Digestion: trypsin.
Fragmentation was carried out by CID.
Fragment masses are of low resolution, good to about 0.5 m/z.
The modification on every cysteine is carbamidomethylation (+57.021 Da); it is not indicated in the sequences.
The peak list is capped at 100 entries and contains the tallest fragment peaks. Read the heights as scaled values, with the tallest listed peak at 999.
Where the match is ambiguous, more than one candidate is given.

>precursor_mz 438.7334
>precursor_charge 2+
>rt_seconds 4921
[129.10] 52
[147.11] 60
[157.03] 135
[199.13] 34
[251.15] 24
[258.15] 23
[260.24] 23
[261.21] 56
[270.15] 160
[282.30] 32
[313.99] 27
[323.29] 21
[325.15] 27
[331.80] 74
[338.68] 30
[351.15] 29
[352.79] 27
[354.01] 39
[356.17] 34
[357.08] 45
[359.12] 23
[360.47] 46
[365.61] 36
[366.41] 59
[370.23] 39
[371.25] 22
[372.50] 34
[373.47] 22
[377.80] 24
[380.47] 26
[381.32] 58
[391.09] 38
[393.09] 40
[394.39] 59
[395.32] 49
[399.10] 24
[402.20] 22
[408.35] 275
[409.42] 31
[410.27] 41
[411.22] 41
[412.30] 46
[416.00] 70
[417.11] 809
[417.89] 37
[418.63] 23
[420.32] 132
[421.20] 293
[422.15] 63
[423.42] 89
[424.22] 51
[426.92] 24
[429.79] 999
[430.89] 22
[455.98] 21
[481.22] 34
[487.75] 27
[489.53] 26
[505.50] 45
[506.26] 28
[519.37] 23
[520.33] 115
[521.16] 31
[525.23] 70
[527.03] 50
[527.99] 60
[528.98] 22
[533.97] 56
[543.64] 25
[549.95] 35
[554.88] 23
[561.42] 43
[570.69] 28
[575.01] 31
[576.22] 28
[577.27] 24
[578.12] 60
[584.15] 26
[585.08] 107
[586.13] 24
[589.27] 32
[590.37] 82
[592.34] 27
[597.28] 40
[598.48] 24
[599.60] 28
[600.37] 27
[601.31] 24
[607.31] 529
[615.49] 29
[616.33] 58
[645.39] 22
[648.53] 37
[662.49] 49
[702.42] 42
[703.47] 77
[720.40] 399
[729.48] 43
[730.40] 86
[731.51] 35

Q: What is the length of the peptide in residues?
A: The peptide has 7 residues.

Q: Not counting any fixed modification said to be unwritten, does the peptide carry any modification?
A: Yes, list carbamylation on the N-terminus.

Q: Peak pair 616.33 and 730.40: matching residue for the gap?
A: With a residue mass of 114.04, asparagine (N) matches the gap of 114.07.

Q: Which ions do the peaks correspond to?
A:
* 147.11 = y1
* 157.03 = b1
* 261.21 = y2
* 270.15 = b2
* 429.79 = parent-H2O++
* 520.33 = y4
* 521.16 = y4 isotope
* 589.27 = y5-H2O
* 590.37 = y5-NH3
* 607.31 = y5
* 616.33 = b5
* 720.40 = y6
* 730.40 = b6
* 731.51 = b6 isotope

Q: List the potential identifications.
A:
- (carb)-LLSCVNK (85%)